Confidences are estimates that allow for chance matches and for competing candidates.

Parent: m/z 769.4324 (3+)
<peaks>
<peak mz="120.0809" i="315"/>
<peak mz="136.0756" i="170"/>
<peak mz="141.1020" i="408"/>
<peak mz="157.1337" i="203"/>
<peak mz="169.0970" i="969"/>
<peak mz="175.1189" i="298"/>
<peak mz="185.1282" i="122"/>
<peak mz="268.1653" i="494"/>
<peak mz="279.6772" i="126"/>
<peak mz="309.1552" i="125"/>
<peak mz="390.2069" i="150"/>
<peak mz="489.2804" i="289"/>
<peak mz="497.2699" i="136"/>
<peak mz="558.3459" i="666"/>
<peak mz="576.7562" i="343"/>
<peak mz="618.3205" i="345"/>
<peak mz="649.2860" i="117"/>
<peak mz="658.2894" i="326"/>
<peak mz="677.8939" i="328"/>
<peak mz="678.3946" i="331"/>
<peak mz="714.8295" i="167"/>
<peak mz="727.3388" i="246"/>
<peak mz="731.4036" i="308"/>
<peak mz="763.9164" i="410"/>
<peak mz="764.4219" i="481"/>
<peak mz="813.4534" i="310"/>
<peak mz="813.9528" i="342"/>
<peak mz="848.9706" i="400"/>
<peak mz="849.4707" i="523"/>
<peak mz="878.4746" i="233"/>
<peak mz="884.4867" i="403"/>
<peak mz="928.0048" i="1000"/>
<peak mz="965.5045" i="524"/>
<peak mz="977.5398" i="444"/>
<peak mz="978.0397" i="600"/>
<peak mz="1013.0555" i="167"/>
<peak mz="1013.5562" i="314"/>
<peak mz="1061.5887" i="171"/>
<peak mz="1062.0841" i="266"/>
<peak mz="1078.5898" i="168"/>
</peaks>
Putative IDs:
- ALPAVSAAVGDQVEVLLDGGIRR (99%)
Molecular formula: C100H172N30O32; Error: -0.0 ppm; Intensity explained: 62%; Backbone bonds with an ion: 11 of 22; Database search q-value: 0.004; Species: Mycobacterium tuberculosis; Neutral mass: 2305.275 Da; Order taken from the database: A1-L2, G10-D11, Q12-D18, G19-R22
Fragment matches: 157.13 [a(2)] | 175.12 [y(1)] | 185.13 [b(2)] | 268.17 [internal PAV] | 279.68 [y(5)++] | 497.27 [internal PAVSAA] | 558.35 [y(5)] | 677.89 [y(12)++] | 678.39 [y(12)++ 13C] | 763.92 [y(14)++] | 764.42 [y(14)++ 13C] | 813.45 [y(15)++] | 813.95 [y(15)++ 13C] | 848.97 [y(16)++] | 849.47 [y(16)++ 13C] | 884.49 [y(17)++] | 928.00 [y(18)++] | 977.54 [y(19)++] | 978.04 [y(19)++ 13C] | 1013.06 [y(20)++] | 1013.56 [y(20)++ 13C] | 1061.59 [y(21)++] | 1062.08 [y(21)++ 13C]
Probably mixed in: EAHYHGAGTVEYLVGQDGLISFLEVNTR/4 at m/z 769.63, with 390.21 [y(3)] | 489.28 [y(4)] | 618.32 [y(5)] | 731.40 [y(6)] | 878.47 [y(7)] | 965.50 [y(8)] | 1078.59 [y(9)]

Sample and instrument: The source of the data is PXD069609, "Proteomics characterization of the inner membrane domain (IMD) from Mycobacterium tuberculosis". Sample species: Mycobacterium tuberculosis TBR27. Experimental condition: material: inner membrane domain fraction; medium: Middlebrook 7H9 with OADC. For digestion, trypsin was used. Instrument of acquisition: Q Exactive.